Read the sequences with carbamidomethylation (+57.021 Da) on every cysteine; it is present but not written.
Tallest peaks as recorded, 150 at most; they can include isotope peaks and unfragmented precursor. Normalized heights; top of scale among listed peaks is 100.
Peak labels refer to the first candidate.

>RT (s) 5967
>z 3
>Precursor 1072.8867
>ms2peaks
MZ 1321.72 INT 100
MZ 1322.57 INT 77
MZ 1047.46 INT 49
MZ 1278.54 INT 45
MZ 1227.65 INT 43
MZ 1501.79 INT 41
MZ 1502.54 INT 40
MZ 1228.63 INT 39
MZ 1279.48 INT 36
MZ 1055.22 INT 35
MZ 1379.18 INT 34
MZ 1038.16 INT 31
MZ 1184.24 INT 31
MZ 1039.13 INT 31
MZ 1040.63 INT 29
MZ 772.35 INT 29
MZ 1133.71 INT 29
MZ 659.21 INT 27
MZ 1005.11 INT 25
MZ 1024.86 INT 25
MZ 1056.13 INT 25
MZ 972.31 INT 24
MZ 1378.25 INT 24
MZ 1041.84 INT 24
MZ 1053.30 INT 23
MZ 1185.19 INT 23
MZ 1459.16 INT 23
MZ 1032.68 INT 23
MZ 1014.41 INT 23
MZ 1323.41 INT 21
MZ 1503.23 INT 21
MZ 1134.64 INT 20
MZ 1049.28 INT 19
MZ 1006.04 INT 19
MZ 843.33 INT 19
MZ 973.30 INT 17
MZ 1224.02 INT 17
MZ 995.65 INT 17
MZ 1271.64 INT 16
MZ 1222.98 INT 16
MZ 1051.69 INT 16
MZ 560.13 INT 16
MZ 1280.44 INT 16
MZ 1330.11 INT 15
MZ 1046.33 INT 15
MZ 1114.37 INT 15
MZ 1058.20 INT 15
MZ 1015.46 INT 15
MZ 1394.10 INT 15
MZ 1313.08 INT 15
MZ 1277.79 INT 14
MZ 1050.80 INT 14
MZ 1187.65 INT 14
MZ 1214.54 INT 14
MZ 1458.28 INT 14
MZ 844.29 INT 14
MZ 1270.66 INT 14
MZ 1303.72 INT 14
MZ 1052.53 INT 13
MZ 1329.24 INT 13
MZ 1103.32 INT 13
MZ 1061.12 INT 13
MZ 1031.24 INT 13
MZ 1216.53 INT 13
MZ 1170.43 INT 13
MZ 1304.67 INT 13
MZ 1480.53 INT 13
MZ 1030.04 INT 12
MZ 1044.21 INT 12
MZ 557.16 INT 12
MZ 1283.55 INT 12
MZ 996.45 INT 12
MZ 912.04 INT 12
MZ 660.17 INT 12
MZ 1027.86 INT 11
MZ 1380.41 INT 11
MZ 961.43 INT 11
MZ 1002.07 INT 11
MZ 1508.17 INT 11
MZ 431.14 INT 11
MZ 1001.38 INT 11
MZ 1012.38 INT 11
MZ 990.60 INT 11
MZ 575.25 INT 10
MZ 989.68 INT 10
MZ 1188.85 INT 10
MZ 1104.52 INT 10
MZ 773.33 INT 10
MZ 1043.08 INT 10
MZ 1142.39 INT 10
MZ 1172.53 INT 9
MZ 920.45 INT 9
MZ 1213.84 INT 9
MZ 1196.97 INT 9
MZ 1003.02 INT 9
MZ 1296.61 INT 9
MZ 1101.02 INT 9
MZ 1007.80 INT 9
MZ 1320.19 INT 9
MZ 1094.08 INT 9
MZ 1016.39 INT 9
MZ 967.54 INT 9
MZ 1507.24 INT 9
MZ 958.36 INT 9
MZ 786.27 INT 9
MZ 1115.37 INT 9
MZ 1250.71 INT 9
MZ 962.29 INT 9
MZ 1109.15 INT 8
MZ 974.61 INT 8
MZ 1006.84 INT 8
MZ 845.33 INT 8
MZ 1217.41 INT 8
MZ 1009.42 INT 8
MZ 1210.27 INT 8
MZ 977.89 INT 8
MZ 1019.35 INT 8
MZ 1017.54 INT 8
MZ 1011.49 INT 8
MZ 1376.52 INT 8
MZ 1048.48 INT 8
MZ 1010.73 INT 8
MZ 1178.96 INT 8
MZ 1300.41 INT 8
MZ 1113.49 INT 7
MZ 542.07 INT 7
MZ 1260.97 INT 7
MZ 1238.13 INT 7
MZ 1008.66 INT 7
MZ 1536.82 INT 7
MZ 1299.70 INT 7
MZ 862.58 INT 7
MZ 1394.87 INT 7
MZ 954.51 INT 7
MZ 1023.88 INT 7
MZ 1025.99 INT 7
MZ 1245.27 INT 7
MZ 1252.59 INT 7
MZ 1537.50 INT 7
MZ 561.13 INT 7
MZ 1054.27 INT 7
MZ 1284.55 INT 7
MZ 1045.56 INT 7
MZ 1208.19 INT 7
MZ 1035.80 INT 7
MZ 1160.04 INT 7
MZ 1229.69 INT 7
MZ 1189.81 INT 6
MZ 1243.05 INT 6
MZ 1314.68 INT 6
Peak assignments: -
Match: unassigned

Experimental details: Sample details: material: liver. The proteins had been digested by trypsin. Acquired with CID fragmentation. The fragment scans are low resolution (about ±0.5 m/z).